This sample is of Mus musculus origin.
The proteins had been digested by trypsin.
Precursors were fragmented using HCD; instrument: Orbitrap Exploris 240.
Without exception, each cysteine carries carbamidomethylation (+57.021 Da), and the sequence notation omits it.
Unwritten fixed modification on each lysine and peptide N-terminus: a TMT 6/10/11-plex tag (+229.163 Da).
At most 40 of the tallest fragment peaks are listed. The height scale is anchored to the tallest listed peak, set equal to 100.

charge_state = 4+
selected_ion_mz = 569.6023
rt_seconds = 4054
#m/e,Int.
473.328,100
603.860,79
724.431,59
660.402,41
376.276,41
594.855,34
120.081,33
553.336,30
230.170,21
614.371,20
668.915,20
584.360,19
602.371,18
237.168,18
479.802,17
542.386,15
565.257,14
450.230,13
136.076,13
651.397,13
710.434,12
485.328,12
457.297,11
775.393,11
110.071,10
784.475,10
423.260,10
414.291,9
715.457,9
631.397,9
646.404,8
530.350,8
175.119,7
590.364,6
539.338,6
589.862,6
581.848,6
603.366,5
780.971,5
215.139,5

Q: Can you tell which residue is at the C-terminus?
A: Residue: lysine (K).

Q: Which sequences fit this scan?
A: KEELFTLQLIEPK (very high)

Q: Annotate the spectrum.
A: y1 (376.28), y2 (473.33), y2^2+ (237.17), y3 (602.37), y4 (715.46), b3^2+ (423.26), b4^2+ (479.80), b5^2+ (553.34), b6^2+ (603.86), b7^2+ (660.40), b8^2+ (724.43), b9^2+ (780.97), y3-H2O (584.36), b6-H2O^2+ (594.86), b7-H2O^2+ (651.40), internal TL (215.14), imm. F (120.08), tag ion (230.17)

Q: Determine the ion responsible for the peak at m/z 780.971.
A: The peak at m/z 780.971 is the ion b9^2+, which here means the first 9 residues (KEELFTLQL), charge 2+.

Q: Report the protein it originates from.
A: PDZ domain-containing protein GIPC2 (Gipc2, Q9Z2H7), residues 187 to 199.